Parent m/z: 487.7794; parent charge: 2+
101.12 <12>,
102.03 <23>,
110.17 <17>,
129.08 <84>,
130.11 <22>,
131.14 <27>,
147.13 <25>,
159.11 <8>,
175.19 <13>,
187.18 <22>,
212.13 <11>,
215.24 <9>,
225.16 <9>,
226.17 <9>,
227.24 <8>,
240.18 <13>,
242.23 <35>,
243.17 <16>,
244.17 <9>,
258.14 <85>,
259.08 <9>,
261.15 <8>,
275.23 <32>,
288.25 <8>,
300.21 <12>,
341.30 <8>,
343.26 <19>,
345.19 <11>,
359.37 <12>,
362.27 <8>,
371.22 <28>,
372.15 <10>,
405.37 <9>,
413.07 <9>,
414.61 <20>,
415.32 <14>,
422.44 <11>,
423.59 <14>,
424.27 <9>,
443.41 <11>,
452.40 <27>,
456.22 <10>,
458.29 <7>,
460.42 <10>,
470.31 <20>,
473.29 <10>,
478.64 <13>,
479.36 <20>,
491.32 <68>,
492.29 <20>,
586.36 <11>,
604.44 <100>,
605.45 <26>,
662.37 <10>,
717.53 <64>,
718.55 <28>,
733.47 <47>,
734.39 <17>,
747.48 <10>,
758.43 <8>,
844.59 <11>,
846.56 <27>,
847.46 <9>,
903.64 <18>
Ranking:
- AGEILSEKK | tentative, 50%
- AGELISEKK | tentative, 50%
I/L variants: identical fragment masses.
Neutral mass: 973.544 Da
Labelled peaks, assuming the first: 101.12 a2, 129.08 b2, 147.13 y1, 240.18 b3-H2O, 258.14 b3, 275.23 y2, 343.26 a4, 359.37 y6^2+, 371.22 b4, 372.15 b4 isotope, 452.40 y8^2+, 473.29 y4-H2O, 491.32 y4, 492.29 y4 isotope, 586.36 y5-H2O, 604.44 y5, 605.45 y5 isotope, 717.53 y6, 718.55 y6 isotope, 846.56 y7, 847.46 y7 isotope, 903.64 y8

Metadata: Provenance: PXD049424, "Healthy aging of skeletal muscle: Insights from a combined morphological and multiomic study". Source organism: Homo sapiens. Sample details: material: skeletal muscle biopsy; clinical group: healthy (no neuromuscular disorder); extract: whole tissue protein lysate, tryptic digest. Peptides were produced with trypsin as the protease. Instrument: Orbitrap Fusion Lumos (fragmentation by HCD). The fragment scans are low resolution (about ±0.5 m/z).